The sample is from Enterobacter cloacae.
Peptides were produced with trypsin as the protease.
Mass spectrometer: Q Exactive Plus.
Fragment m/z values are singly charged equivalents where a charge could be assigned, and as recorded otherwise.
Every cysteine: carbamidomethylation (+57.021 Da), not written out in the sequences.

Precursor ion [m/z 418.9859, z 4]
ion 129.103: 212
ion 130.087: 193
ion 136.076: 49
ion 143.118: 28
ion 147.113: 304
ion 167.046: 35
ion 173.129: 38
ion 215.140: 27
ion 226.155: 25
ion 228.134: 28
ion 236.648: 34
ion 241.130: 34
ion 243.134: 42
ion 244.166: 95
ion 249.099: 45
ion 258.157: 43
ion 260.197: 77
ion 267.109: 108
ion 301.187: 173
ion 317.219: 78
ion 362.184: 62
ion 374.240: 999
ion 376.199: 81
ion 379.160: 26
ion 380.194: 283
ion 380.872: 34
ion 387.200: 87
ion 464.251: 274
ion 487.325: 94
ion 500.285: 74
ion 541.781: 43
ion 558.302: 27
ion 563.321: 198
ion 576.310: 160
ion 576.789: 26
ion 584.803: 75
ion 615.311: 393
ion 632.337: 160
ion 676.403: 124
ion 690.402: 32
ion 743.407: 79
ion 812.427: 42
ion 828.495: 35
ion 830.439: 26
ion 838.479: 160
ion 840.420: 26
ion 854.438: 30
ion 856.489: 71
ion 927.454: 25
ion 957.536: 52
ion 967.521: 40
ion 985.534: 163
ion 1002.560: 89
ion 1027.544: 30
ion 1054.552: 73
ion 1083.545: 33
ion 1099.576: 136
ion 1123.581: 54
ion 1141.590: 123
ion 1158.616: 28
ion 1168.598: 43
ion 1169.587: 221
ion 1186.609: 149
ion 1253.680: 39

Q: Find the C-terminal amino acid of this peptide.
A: K, lysine.

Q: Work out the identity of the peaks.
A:
| m/z | ion |
|---|---|
| 374.240 | y4 |
| 615.311 | b5 |
| 147.113 | y1 |
| 1169.587 | b10-17 |
| 129.103 | y1-18 |
| 130.087 | y1-17 |
| 985.534 | b8 |
| 838.479 | b7-18 |
| 1186.609 | b10 |
| 1099.576 | b9 |
| 244.166 | y5^2 |
| 487.325 | y5 |
| 387.200 | b3 |
| 743.407 | b6 |
| 317.219 | y3 |
| 260.197 | y2 |
| 584.803 | b10-18^2 |
| 500.285 | b4 |
| 856.489 | b7 |
| 957.536 | a8 |
| 1168.598 | b10-18 |
| 258.157 | b2 |
| 541.781 | b9-17^2 |
| 243.134 | internal EL |
| 967.521 | b8-18 |
| 828.495 | a7 |
| 241.130 | b2-17 |
| 1158.616 | a10 |
| 228.134 | internal LGG |
| 215.140 | internal EL-28 |

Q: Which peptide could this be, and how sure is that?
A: TRELDKLENSLGGIK [99%]